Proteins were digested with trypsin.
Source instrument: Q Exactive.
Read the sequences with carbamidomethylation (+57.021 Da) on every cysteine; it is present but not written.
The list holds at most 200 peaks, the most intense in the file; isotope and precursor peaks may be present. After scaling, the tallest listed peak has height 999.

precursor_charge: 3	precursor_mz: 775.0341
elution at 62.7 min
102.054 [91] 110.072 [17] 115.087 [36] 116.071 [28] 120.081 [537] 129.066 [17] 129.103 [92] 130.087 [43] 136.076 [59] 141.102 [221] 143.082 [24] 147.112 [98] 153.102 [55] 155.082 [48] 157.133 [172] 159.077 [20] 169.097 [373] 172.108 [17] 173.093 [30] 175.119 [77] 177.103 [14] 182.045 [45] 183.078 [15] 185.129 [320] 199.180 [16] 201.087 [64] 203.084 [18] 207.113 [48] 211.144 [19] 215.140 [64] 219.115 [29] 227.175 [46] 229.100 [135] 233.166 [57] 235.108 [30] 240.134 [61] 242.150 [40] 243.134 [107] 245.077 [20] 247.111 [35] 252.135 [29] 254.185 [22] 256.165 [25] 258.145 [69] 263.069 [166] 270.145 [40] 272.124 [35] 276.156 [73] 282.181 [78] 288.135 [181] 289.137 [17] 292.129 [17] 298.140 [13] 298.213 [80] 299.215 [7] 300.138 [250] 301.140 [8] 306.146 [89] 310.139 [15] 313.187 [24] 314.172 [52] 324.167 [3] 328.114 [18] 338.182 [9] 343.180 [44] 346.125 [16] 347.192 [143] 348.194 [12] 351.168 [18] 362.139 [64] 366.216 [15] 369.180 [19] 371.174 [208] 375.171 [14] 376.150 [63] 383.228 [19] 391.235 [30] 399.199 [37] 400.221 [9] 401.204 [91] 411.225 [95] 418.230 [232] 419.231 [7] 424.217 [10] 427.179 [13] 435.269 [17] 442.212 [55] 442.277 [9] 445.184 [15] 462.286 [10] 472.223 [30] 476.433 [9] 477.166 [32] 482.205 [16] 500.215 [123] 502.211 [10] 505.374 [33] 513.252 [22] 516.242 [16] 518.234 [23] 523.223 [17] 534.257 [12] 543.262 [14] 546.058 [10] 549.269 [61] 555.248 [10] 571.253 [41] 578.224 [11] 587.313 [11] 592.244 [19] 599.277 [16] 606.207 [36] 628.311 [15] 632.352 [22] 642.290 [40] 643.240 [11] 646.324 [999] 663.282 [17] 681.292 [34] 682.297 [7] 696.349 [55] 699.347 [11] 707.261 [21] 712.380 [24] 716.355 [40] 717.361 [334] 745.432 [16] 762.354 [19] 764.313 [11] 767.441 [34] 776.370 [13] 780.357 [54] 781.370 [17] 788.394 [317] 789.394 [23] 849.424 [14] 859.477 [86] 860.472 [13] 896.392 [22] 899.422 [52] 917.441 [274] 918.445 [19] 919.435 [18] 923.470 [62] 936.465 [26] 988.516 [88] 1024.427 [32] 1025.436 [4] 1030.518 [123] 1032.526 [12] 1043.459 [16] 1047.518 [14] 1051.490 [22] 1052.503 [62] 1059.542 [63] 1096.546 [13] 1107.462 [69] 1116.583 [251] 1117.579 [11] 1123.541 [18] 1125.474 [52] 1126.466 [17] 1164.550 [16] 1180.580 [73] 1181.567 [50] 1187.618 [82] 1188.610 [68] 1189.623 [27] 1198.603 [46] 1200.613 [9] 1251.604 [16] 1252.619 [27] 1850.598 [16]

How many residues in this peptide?
The peptide has 22 residues.

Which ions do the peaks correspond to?
102.054	Imm-E
115.087	internal AA-CO
120.081	Imm-F
129.103	y1-H2O
130.087	y1-NH3
141.102	internal PA-CO
143.082	internal AA
147.112	y1
159.077	b2
169.097	internal PA
173.093	internal EA-CO
183.078	internal EA-H2O
201.087	internal EA
203.084	internal MA
207.113	internal SF-CO
215.140	internal IE-CO
219.115	internal M[Oxidation]V-CO
229.100	internal PM
235.108	internal SF
240.134	internal AAP
243.134	internal IE
245.077	internal DE
247.111	internal M[Oxidation]V
252.135	internal TPA-H2O
258.145	y2-H2O
263.069	internal DM[Oxidation]
270.145	internal TPA
272.124	internal EAA
276.156	y2
282.181	internal PAI
288.135	b3-H2O
289.137	b3-H2O 13C
300.138	internal APM
301.140	internal APM 13C
306.146	b3
314.172	internal AIE
328.114	internal DET-H2O
346.125	internal DET
347.192	y3
348.194	internal SFI
362.139	internal DM[Oxidation]V
369.180	internal EAAP
371.174	internal AAPM
383.228	internal TPAI
400.221	y4-H2O
401.204	y4-NH3
411.225	internal PAIE
418.230	y4
419.231	y4 13C
477.166	internal DM[Oxidation]VD
500.215	internal PMAAE
516.242	b5-H2O
523.223	internal FIDM[Oxidation]
534.257	b5
549.269	y5
628.311	y6-H2O
646.324	y6
663.282	b6-H2O
681.292	b6
682.297	b6 13C
699.347	y7-H2O
717.361	y7
762.354	b7-H2O
780.357	b7
788.394	y8
789.394	y8 13C
899.422	y9-H2O
917.441	y9
918.445	y9 13C
1024.427	b9
1025.436	b9 13C
1030.518	y10
1107.462	b10-H2O
1125.474	b10
1198.603	y12

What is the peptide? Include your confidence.
  ASFIDM[Oxidation]VDETPAIEAAPMAAEK (99%)
Another precursor seems to contribute: IALAGAENINM[Oxidation]FLR, 2+, precursor 774.92. Ions: y1 175.119, b2 185.129, b3 298.213, y3 435.269, y5 696.349, y10 1180.580